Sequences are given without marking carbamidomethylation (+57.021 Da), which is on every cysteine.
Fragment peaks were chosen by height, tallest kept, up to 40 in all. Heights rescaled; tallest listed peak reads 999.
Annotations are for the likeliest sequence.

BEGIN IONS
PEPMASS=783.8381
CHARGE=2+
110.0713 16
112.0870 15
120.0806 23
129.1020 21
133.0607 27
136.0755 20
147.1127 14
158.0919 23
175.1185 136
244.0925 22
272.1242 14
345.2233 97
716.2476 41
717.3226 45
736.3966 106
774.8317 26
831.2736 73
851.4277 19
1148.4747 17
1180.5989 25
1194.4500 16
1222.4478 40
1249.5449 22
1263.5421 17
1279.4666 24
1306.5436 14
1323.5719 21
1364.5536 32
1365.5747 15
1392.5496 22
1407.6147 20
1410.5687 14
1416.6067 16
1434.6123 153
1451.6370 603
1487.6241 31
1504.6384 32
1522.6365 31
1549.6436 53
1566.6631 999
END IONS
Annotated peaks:
  175.1185 y1 +R
  345.2233 y3 +GL
  736.3966 y6 +YVE
  851.4277 y7 +D
  1323.5719 y11
  1451.6370 y12 +Q
  244.0925 b2 +DQ
  716.2476 b6
  831.2736 b7 +D
  1222.4478 b10 +YVE
  1279.4666 b11 +G
  1392.5496 b12 +L
  158.0919 y1-NH3
  1148.4747 y9-NH3
  1306.5436 y11-NH3
  1434.6123 y12-NH3
  717.3226 y12-H2O++
  1194.4500 a10
  1364.5536 a12
  774.8317 parent-H2O++
  1566.6631 parent
  112.0870 Imm-R-NH3
  136.0755 Imm-Y
Candidate peptides:
- DQGTYEDYVEGLR plus a sodium ion in place of a proton (+21.982 Da), site not determined (prob. 90%)

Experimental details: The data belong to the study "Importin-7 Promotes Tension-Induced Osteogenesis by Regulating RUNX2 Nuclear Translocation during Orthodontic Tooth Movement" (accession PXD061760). Species: Rattus norvegicus. Sample details: material: bone marrow mesenchymal stem cells (lysate); pull-down: anti-IPO7 antibody; extract: immunoprecipitate. Proteolytic enzyme: trypsin. Spectra from Q Exactive. Where isotope peaks gave a fragment's charge, it was converted to its singly charged m/z.